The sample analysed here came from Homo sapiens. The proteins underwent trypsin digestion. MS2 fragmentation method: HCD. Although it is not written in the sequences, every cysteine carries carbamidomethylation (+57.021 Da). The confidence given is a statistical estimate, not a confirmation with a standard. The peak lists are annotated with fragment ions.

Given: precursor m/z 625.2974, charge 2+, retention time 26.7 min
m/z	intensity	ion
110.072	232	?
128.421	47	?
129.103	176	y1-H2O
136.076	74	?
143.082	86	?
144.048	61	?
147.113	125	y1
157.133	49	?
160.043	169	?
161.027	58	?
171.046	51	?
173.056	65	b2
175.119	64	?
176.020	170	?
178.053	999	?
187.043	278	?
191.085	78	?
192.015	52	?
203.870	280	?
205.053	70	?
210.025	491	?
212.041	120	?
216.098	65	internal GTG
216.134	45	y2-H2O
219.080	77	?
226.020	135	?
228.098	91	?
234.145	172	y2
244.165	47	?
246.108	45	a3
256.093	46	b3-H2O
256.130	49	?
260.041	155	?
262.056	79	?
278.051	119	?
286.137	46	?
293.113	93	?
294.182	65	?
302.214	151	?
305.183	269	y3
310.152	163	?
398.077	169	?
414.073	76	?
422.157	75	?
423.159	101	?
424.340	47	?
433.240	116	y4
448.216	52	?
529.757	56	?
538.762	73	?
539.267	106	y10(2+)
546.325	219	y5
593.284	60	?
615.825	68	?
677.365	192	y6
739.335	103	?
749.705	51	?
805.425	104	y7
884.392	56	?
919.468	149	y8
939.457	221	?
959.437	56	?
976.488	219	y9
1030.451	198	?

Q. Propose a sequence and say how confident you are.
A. DGTGNQMLQASK, 99%

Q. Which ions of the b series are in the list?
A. b2.

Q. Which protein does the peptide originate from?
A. Isoform 4 of Intermembrane lipid transfer protein VPS13A (VPS13A, Q96RL7-4), residues 3055 to 3066.

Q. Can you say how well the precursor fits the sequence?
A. +2.7 ppm, based on a calculated m/z of 625.2957.

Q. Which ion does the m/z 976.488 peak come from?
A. The identity of the m/z 976.488 peak is y9: the last 9 residues (GNQMLQASK), charge 1+.